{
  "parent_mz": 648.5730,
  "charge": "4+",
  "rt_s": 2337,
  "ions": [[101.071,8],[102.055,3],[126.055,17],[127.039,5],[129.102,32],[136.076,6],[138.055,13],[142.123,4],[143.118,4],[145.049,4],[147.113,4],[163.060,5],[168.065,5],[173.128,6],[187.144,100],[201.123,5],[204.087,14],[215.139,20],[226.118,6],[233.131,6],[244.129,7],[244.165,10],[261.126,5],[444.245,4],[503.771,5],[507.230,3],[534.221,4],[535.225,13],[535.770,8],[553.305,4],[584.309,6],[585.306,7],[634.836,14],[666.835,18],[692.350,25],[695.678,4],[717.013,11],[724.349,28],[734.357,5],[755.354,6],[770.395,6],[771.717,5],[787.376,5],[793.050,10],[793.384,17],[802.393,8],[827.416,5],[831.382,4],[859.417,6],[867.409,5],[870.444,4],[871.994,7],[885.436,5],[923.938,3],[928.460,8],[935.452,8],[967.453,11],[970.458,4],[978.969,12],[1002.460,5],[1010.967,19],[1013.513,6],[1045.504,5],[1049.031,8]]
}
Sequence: TIIDKSSENGVDYVIM[+15.9949]GMPHRGR (confidence 60%) / TIIDKSSENGVDYVIMGM[+15.9949]PHRGR (confidence 40%)
Positional isomers that this scan does not fully resolve.
Species: Homo sapiens
Ion assignments for the first candidate: Imm-E = 102.055, Imm-Y = 136.076, a2 = 187.144, b2 = 215.139, internal IM[+15.9949]-CO = 233.131, internal DK = 244.129, internal IM[+15.9949] = 261.126, internal IDKS = 444.245, y9-CH4SO²⁺ = 503.771, y9²⁺ = 535.770, y10-CH4SO²⁺ = 553.305, y10²⁺ = 585.306, y11-CH4SO²⁺ = 634.836, y11²⁺ = 666.835, y12-CH4SO²⁺ = 692.350, y19³⁺ = 717.013, y12²⁺ = 724.349, y20³⁺ = 755.354, y14-CH4SO²⁺ = 770.395, b21³⁺ = 787.376, y21³⁺ = 793.050, y7-NH3 = 793.384, y14²⁺ = 802.393, y15-CH4SO²⁺ = 827.416, y15²⁺ = 859.417, y16²⁺ = 923.938, y17-CH4SO²⁺ = 935.452, y17²⁺ = 967.453, y18-CH4SO²⁺ = 978.969, y18-NH3²⁺ = 1002.460, y18²⁺ = 1010.967, b10 = 1045.504

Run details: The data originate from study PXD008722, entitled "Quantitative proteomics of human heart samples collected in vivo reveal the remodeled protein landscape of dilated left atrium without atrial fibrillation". Derived from Homo sapiens. The protease here was trypsin. Acquisition: HCD on Q Exactive.